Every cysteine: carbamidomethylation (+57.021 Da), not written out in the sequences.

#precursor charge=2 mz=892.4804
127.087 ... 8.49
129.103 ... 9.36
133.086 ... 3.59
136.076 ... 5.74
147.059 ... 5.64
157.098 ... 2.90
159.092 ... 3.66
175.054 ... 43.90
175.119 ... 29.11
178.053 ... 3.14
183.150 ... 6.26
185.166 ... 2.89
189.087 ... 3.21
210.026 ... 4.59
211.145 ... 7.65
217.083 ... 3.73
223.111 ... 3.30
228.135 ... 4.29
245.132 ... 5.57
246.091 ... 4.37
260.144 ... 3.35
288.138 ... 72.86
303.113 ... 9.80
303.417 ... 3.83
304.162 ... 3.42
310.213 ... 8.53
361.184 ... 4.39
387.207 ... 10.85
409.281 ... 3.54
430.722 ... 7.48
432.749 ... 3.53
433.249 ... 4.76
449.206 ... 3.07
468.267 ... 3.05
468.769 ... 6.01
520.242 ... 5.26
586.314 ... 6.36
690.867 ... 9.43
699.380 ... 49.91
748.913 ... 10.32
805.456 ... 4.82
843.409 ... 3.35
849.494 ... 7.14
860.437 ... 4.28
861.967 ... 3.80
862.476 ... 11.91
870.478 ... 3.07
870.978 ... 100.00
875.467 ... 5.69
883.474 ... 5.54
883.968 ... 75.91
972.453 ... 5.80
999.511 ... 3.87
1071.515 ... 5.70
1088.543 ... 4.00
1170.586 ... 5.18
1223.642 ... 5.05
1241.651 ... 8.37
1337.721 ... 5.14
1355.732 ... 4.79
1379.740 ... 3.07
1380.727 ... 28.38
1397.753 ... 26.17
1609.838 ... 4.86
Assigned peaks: 147.059 = a_1; 175.054 = b_1; 175.119 = y_1; 183.150 = int. PI-CO; 211.145 = int. PI; 260.144 = a_2; 288.138 = b_2; 304.162 = y_2; 310.213 = int. LVP; 361.184 = y_3; 387.207 = b_3; 409.281 = int. VPIV; 430.722 = y_7^2; 690.867 = y_12-NH3^2; 699.380 = y_12^2; 748.913 = y_13^2; 805.456 = y_14^2; 843.409 = y_7-NH3; 860.437 = y_7; 883.474 = parent-H2O^2; 883.968 = parent-NH3^2; 972.453 = y_8-NH3; 1071.515 = y_9-NH3; 1088.543 = y_9; 1170.586 = y_10-NH3; 1379.740 = y_12-H2O; 1380.727 = y_12-NH3; 1397.753 = y_12; 1609.838 = b_14
ID: [+43.0058]-MLVPIVVEQTNRGER
Chance of being right: 0.90
Calculated monoisotopic mass: 1782.9411 Da; Precursor error: +2.9 ppm; Share of listed intensity explained: 62%; Species: Candidatus Nitrospira; Observed mass: 1782.946 Da; Order taken from the database: P4-V6, V7-E8, Q9-R12

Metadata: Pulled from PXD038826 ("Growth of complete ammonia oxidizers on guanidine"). Taxon: Candidatus Nitrospira inopinata. Cells lysed in urea/thiourea, reduced with DTT, alkylated with iodoacetamide, trypsin digested, desalted on C18 ZipTips; nanoLC-MS on Q Exactive HF, Orbitrap MS 350-1550 m/z at 120,000 resolution. The digest was prepared with trypsin. Instrument: Q Exactive HF; fragmentation: HCD.